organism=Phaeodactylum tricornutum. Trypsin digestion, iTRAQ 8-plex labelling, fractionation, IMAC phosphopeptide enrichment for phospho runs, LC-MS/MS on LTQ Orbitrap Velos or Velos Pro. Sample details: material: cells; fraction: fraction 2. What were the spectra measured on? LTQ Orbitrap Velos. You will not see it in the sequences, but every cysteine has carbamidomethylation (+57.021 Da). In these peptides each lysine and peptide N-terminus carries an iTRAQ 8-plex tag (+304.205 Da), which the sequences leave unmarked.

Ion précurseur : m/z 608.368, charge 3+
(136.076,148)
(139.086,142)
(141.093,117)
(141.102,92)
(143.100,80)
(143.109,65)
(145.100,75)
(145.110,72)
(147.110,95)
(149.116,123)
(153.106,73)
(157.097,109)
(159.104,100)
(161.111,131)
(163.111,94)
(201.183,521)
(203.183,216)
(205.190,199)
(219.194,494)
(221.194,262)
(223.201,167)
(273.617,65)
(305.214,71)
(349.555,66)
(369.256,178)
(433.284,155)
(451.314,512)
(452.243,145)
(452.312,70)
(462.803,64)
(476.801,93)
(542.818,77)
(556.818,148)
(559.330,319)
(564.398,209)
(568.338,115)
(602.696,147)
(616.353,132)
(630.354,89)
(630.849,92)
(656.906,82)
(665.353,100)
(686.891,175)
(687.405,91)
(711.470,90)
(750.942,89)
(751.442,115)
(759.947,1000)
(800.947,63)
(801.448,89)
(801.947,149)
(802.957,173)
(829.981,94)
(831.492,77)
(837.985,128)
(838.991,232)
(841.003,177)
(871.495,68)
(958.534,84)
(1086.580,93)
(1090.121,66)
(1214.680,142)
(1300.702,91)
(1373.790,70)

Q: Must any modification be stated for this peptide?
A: No, none.

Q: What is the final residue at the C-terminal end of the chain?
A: Lysine, written K.

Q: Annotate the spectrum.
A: y1 +K at 451.314; y2 +L at 564.398; y3 +F at 711.470; y4 +C at 871.495; y5 +S at 958.534; y6 +Q at 1086.580; b1++ +K at 369.256; b2++ +Q at 433.284; b3++ +S at 476.801; b4++ +C at 556.818; b5++ +F at 630.354; b6++ +L at 686.891; prec-NH3+++ at 602.696; cleaved tag at 305.214; y1 isotope at 452.312; b5++ isotope at 630.849

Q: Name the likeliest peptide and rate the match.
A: {"KQSCFLK": "very strong"}

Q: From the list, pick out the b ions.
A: b1, b2, b3, b4, b5 and b6.